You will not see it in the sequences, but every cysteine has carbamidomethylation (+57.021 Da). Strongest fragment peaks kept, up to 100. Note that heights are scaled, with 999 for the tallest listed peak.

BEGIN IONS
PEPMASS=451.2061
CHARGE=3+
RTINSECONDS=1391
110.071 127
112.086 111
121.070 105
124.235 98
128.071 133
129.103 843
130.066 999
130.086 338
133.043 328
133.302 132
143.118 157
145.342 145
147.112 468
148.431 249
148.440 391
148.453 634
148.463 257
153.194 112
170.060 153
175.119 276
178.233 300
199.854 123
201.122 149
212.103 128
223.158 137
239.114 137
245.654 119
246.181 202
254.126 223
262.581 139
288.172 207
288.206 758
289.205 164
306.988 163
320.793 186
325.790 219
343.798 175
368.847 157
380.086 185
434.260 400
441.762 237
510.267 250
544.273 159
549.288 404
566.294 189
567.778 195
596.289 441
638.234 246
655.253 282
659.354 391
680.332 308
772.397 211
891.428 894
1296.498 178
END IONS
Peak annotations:
  147.112 y1
  246.181 y2
  434.260 y4
  549.288 y5
  680.332 y6
  891.428 y8
  510.267 y9++
  567.778 y10++
  596.289 y11++
  129.103 y1-H2O
  130.086 y1-NH3
  655.253 b6-NH3
  133.043 a1
Potential peptides:
* CGDKPNMDSTVK	0.99
PTMs: only the fixed ones
Formula: C53H90N16O21S2
Source protein: Elongator complex protein 1 (Elp1, Q7TT37)
Residues: 451-462
Taxon: Mus musculus
Order taken from the database: P5-N6, S9-T10

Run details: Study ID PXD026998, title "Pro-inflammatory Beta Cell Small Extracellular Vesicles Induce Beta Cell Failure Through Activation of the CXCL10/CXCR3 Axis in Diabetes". Taxonomy: Mus musculus. Sample details: strain: MIN6; material: small extracellular vesicles from beta cells; treatment: pro-inflammatory cytokines. For digestion, trypsin was used. Mass spectrometer Orbitrap Fusion Lumos, fragmentation HCD.